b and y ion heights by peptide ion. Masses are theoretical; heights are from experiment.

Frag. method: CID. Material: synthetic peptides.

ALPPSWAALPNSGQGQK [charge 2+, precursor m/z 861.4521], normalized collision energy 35
BEGIN PEAKS
769.392=1.00 y15^2
815.401=0.12 y8
907.504=0.09 b9
928.485=0.03 y9
794.420=0.03 b8
723.382=0.03 b7
999.522=0.02 y10
1070.559=0.02 y11
652.345=0.02 b6
1440.723=0.01 y14
604.305=0.01 y6
1256.638=0.01 y12
1118.599=0.01 b11
718.348=0.01 y7
825.934=0.01 y16^2
1537.776=0.01 y15
1575.791=0.01 b16
1390.711=0.01 b14
332.193=0.01 y3
517.273=0.01 y5
720.865=0.01 y14^2
282.181=0.01 b3
1004.556=0.01 b10
466.266=0.01 b5
379.234=0.01 b4
1447.733=0.01 b15
1343.670=0.01 y13
1205.631=0.01 b12
672.339=0.01 y13^2
460.251=0.01 y4
1262.653=0.01 b13
500.265=0.01 y10^2
408.204=0.01 y8^2
END PEAKS

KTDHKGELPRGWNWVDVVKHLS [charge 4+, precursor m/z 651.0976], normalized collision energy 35
BEGIN PEAKS
853.432=1.00 b14^2
797.452=0.78 y7
760.392=0.67 b13^2
569.290=0.56 b14^3
825.096=0.36 y21^3
602.313=0.36 b15^3
602.665=0.36 y15^3
798.426=0.30 y13^2
753.071=0.29 y19^3
960.479=0.29 b16^2
583.356=0.25 y5
598.825=0.24 y10^2
640.655=0.23 b16^3
795.085=0.16 b20^3
903.494=0.15 y15^2
902.966=0.14 b15^2
896.520=0.14 y8
796.395=0.14 b7
455.243=0.11 b8^2
682.425=0.11 y6
356.193=0.11 y3
610.331=0.10 b5
791.413=0.10 y20^3
564.970=0.10 y14^3
484.288=0.09 y4
399.229=0.09 y7^2
399.552=0.09 y10^3
996.526=0.08 y17^2
832.780=0.07 b21^3
345.177=0.07 b3
581.820=0.07 b10^2
1059.548=0.07 b18^2
341.716=0.07 y6^2
707.385=0.06 y18^3
664.687=0.06 y17^3
1010.013=0.05 b17^2
448.764=0.05 y8^2
482.236=0.05 b4
703.370=0.05 b12^2
673.678=0.05 b17^3
720.375=0.05 y12^2
1123.595=0.04 b19^2
667.352=0.04 b6
706.701=0.04 b18^3
1060.574=0.03 y18^2
1082.599=0.03 y9
749.399=0.03 b19^3
532.620=0.03 y13^3
507.264=0.03 b13^3
407.223=0.03 b11^3
219.134=0.03 y2
909.479=0.02 b8
398.701=0.02 b7^2
266.136=0.02 b7^3
266.489=0.02 y7^3
469.249=0.02 b12^3
292.182=0.02 y5^2
334.180=0.01 b6^2
228.146=0.01 y6^3
461.579=0.01 y11^3
305.669=0.01 b5^2
361.538=0.01 y9^3
223.122=0.01 b6^3
204.115=0.01 b5^3
230.150=0.01 b2
1006.532=0.01 b9
480.586=0.01 y12^3
195.124=0.01 y5^3
1186.617=0.01 y20^2
388.216=0.01 b10^3
336.182=0.01 b9^3
1196.642=0.01 y10
1162.633=0.01 b10
1192.125=0.01 b20^2
1129.103=0.01 y19^2
1692.897=0.01 y14
1439.743=0.01 y12
END PEAKS

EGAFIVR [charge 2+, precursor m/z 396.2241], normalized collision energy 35
BEGIN PEAKS
387.271=1.00 y3
274.187=0.91 y2
175.119=0.16 y1
534.340=0.06 y4
303.192=0.04 y5^2
267.674=0.03 y4^2
605.377=0.01 y5
258.108=0.01 b3
518.261=0.01 b5
405.177=0.01 b4
187.071=0.01 b2
617.329=0.01 b6
662.398=0.01 y6
331.703=0.01 y6^2
END PEAKS

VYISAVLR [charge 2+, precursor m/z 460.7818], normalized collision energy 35
BEGIN PEAKS
658.425=1.00 y6
263.139=0.51 b2
545.341=0.48 y5
376.223=0.16 b3
387.271=0.09 y3
821.488=0.05 y7
534.292=0.05 b5
329.716=0.04 y6^2
288.203=0.04 y2
175.119=0.02 y1
633.361=0.02 b6
746.445=0.02 b7
411.248=0.02 y7^2
229.658=0.01 y4^2
273.174=0.01 y5^2
458.309=0.01 y4
END PEAKS

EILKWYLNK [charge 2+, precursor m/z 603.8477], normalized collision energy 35
BEGIN PEAKS
723.382=1.00 y5
482.784=0.45 y7^2
537.303=0.42 y4
851.477=0.40 y6
964.561=0.37 y7
539.326=0.25 y8^2
261.156=0.17 y2
243.134=0.15 b2
426.242=0.15 y6^2
946.540=0.14 b7
374.240=0.13 y3
1060.583=0.11 b8
833.456=0.09 b6
670.392=0.06 b5
356.218=0.05 b3
484.313=0.04 b4
530.795=0.02 b8^2
473.773=0.01 b7^2
1077.646=0.01 y8
269.155=0.01 y4^2
335.700=0.01 b5^2
362.195=0.01 y5^2
END PEAKS

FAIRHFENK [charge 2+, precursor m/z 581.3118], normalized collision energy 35
BEGIN PEAKS
901.468=1.00 b7
508.259=0.64 b8^2
472.259=0.44 y7^2
261.156=0.38 y2
772.425=0.34 b6
488.298=0.33 b4
625.357=0.32 b5
1015.511=0.30 b8
451.238=0.28 b7^2
537.267=0.24 y4
674.326=0.12 y5
830.427=0.08 y6
386.716=0.07 b6^2
219.113=0.07 b2
390.198=0.06 y3
943.511=0.05 y7
1014.548=0.03 y8
332.197=0.02 b3
415.717=0.02 y6^2
337.666=0.01 y5^2
313.182=0.01 b5^2
269.137=0.01 y4^2
END PEAKS

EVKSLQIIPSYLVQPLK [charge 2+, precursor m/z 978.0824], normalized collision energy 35
BEGIN PEAKS
1044.609=1.00 y9
1157.693=0.45 y10
911.556=0.25 b8
864.027=0.24 y15^2
1270.777=0.22 y11
1398.836=0.21 y12
1598.915=0.18 b14
1598.952=0.18 y14
913.561=0.11 y16^2
798.472=0.11 b7
357.213=0.10 b3
357.250=0.10 y3
1511.920=0.07 y13
685.388=0.06 b6
1470.857=0.05 b13
947.556=0.05 y8
697.461=0.04 y6
557.329=0.04 b5
1258.704=0.03 b11
584.377=0.03 y5
474.282=0.02 y8^2
485.308=0.02 y4
1371.788=0.02 b12
444.245=0.02 b4
848.488=0.02 b15^2
456.282=0.02 b8^2
686.398=0.02 b12^2
860.524=0.01 y7
1008.609=0.01 b9
1095.641=0.01 b10
1727.047=0.01 y15
1695.968=0.01 b15
548.324=0.01 b10^2
756.463=0.01 y13^2
579.350=0.01 y10^2
END PEAKS